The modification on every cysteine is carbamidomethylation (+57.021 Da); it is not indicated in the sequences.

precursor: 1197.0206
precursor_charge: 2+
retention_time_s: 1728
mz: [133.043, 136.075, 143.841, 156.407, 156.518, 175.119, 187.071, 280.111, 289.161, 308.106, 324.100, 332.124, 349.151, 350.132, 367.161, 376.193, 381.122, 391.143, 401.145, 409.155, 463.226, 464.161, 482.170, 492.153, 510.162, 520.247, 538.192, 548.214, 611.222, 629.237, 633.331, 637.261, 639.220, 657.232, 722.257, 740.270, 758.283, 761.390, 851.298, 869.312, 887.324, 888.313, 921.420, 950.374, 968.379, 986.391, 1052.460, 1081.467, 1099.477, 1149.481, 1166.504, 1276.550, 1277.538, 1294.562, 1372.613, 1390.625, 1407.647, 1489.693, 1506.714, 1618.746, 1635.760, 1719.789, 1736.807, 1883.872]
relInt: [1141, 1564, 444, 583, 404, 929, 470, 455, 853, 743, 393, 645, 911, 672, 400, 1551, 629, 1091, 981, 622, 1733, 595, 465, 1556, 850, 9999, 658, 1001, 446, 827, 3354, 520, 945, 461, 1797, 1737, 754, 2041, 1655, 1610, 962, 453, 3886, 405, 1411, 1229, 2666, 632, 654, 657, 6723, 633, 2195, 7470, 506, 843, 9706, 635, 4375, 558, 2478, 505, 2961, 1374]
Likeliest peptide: EGYCFTEVLQNMCQIGSSNR
Confidence: 0.99
Other contenders: n/a
Mods: only the fixed ones | Molecular formula: C98H153N29O35S3 | Explained intensity: 88% | Cleavages seen: 18 of 19 | Protein's organism: Homo sapiens | Neutral mass: 2392.027 Da
Ions assigned: 520.247 is y5 | 1407.647 is y12 | 1294.562 is y11 | 1166.504 is y10 | 1506.714 is y13 | 921.420 is y8 | 633.331 is y6 | 1736.807 is y15 | 1052.460 is y9 | 1635.760 is y14 | 1277.538 is y11-NH3 | 761.390 is y7 | 740.270 is b6-H2O | 463.226 is y4 | 869.312 is b7-H2O | 136.075 is Imm-Y | 492.153 is b4-H2O | 376.193 is y3 | 968.379 is b8-H2O | 1883.872 is y16 | 986.391 is b8 | 133.043 is Imm-C(cam) | 391.143 is internal CFT-H2O | 887.324 is b7 | 639.220 is b5-H2O | 175.119 is y1 | 289.161 is y2 | 510.162 is b4 | 1390.625 is y12-NH3 | 629.237 is a5 | 758.283 is b6 | 308.106 is internal CF | 350.132 is b3 | 1149.481 is y10-NH3 | 1099.477 is b9 | 332.124 is b3-H2O | 1489.693 is y13-NH3 | 1276.550 is y11-H2O | 1081.467 is b9-H2O | 381.122 is internal GYC | 409.155 is internal CFT | 1719.789 is y15-NH3 | 187.071 is b2 | 482.170 is a4 | 657.232 is b5 | 280.111 is internal CF-CO | 324.100 is internal YC

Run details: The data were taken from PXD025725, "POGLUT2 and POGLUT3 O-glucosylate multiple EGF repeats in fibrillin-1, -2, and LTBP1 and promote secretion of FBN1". Derived from Homo sapiens. The sample: strain: HEK293T; material: recombinant protein purified from conditioned medium; genotype: POGLUT2 and POGLUT3 double knockout; protein: FBN1 C-terminal fragment. Digest: trypsin. Spectra were acquired by HCD fragmentation; the instrument was Q Exactive.